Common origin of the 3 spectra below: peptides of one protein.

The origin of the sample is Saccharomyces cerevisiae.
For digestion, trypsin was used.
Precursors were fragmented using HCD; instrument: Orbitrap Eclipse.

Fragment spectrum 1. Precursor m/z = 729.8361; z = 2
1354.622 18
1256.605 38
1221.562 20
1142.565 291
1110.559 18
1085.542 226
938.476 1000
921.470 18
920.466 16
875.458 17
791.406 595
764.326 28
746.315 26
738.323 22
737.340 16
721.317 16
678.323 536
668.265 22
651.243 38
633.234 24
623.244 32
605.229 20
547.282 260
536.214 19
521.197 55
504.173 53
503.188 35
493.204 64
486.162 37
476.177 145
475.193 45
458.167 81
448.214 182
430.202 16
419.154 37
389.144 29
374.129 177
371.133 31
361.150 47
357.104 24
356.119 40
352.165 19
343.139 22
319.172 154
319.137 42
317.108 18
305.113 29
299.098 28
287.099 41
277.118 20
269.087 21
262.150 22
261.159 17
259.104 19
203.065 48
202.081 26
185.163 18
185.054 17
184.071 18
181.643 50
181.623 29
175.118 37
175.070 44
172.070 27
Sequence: DSNGFFLMVEGSR
Confidence in the match: high
Lower-ranked matches: none
Assignments:
m/z 938.476: y8
m/z 791.406: y7
m/z 678.323: y6
m/z 1142.565: y10
m/z 547.282: y5
m/z 1085.542: y9
m/z 448.214: y4
m/z 374.129: b4
m/z 319.172: y3
m/z 493.204: a5
m/z 521.197: b5
m/z 504.173: b5-NH3
m/z 203.065: b2
m/z 175.070: a2
m/z 319.137: int NGF
m/z 356.119: b4-H2O
m/z 1256.605: y11
m/z 651.243: b6-NH3
m/z 175.118: y1
m/z 503.188: b5-H2O
m/z 764.326: b7-NH3
m/z 299.098: b3-H2O
m/z 172.070: int NG
m/z 202.081: int SN
m/z 357.104: b4-NH3
m/z 262.150: y2
m/z 668.265: b6
m/z 352.165: int GFF
m/z 259.104: int SNG
m/z 921.470: y8-H2O 13C
m/z 317.108: b3
m/z 184.071: int SN-H2O
m/z 261.159: int FL
m/z 185.054: b2-H2O
m/z 721.317: prec-NH3(2+)
m/z 920.466: y8-H2O
m/z 430.202: y4-H2O

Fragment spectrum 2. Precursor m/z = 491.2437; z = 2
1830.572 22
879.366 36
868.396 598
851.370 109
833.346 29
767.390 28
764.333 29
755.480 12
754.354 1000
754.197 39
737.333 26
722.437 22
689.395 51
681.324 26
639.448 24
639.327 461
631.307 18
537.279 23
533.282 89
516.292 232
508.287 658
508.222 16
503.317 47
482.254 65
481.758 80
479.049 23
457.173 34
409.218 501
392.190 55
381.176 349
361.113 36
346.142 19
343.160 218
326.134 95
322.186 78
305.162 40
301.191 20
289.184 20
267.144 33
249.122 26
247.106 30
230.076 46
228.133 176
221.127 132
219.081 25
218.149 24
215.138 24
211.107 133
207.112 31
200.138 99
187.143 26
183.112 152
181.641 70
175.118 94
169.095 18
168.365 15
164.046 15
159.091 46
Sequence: LNDMVSFR
Confidence in the match: high
Lower-ranked matches: none
Assignments:
m/z 754.354: y6
m/z 508.287: y4
m/z 868.396: y7
m/z 409.218: y3
m/z 639.327: y5
m/z 343.160: b3
m/z 228.133: b2
m/z 211.107: b2-NH3
m/z 851.370: y7-NH3
m/z 200.138: a2
m/z 326.134: b3-NH3
m/z 175.118: y1
m/z 322.186: y2
m/z 392.190: y3-NH3
m/z 230.076: int ND
m/z 305.162: y2-NH3
m/z 457.173: b4-NH3
m/z 737.333: y6-NH3
m/z 346.142: int DMV

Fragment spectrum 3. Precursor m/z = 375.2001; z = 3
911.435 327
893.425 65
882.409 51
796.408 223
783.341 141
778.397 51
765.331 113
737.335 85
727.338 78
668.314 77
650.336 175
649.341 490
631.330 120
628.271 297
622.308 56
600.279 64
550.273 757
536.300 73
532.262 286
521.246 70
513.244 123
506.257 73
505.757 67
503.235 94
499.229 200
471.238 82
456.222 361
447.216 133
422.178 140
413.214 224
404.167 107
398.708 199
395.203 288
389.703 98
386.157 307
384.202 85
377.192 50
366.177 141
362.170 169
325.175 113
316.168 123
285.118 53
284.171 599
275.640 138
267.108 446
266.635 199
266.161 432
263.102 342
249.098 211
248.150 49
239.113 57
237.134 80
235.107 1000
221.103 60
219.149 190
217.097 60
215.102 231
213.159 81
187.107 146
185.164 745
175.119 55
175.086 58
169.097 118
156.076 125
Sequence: LVDFVHEHK
Confidence in the match: high
Lower-ranked matches: none
Assignments:
m/z 235.107: int DF-CO
m/z 550.273: y4
m/z 185.164: a2
m/z 284.171: y2
m/z 649.341: y5
m/z 267.108: int HE
m/z 266.161: y2-H2O
m/z 456.222: y7(2+)
m/z 263.102: int DF
m/z 911.435: y7
m/z 386.157: int HEH-H2O
m/z 395.203: y3-H2O
m/z 532.262: y4-H2O
m/z 215.102: int VD
m/z 413.214: y3
m/z 796.408: y6
m/z 249.098: int HE-H2O
m/z 499.229: int DFVH
m/z 266.635: y4-H2O(2+)
m/z 398.708: y6(2+)
m/z 362.170: int VDF
m/z 187.107: int VD-CO
m/z 366.177: int VHE
m/z 275.640: y4(2+)
m/z 447.216: y7-H2O(2+)
m/z 316.168: y5-H2O(2+)
m/z 513.244: int FVHE
m/z 631.330: y5-H2O
m/z 325.175: y5(2+)
m/z 404.167: int HEH
m/z 389.703: y6-H2O(2+)
m/z 503.235: int VHEH
m/z 384.202: int FVH
m/z 213.159: b2
m/z 237.134: int VH
m/z 506.257: y8(2+) 13C
m/z 505.757: y8(2+)
m/z 893.425: y7-H2O
m/z 239.113: int HE-CO
m/z 778.397: y6-H2O

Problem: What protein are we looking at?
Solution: Repressible alkaline phosphatase (PHO8, P11491).

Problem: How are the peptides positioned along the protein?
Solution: DSNGFFLMVEGSR (316-328), LVDFVHEHK (413-421), LNDMVSFR (467-474).

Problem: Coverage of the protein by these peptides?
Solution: Covered: 30 of 566 residues = 5%.